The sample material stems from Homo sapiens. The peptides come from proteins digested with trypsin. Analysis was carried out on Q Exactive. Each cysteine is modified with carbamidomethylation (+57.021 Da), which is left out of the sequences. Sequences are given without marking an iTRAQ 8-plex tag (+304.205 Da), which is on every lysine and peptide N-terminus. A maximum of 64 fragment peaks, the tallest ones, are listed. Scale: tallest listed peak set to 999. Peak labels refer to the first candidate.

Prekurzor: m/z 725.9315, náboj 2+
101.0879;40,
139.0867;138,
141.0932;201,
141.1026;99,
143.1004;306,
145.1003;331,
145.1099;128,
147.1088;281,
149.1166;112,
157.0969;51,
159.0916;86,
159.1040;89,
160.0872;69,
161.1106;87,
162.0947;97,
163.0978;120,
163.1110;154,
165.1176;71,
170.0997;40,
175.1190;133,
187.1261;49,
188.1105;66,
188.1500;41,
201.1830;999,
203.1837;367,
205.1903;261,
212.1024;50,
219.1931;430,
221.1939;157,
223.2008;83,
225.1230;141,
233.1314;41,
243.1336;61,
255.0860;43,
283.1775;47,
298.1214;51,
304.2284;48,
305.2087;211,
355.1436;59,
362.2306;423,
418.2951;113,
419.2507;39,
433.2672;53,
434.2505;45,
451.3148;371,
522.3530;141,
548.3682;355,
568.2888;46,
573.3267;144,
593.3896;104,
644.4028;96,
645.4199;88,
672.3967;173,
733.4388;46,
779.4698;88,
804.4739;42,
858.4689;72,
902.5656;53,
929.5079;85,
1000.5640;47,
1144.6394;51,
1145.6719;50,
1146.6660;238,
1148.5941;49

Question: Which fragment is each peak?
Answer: 451.3148 y1+, 522.3530 y2+, 593.3896 y3+, 779.4698 y4+, 362.2306 b1+, 573.3267 b4+, 672.3967 b5+, 858.4689 b6+, 929.5079 b7+, 644.4028 a5+, 159.0916 Imm-W, 305.2087 whole tag

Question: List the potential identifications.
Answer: GPGGVWAAK
Conf.: 0.99

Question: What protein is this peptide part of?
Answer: Serum amyloid A-4 protein (SAA4, P35542), residues 66 to 74.

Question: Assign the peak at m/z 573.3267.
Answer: m/z 573.3267 is assigned as b4+, that is, the first 4 residues (GPGG), charge 1+.

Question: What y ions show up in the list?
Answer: y1, y2, y3 and y4.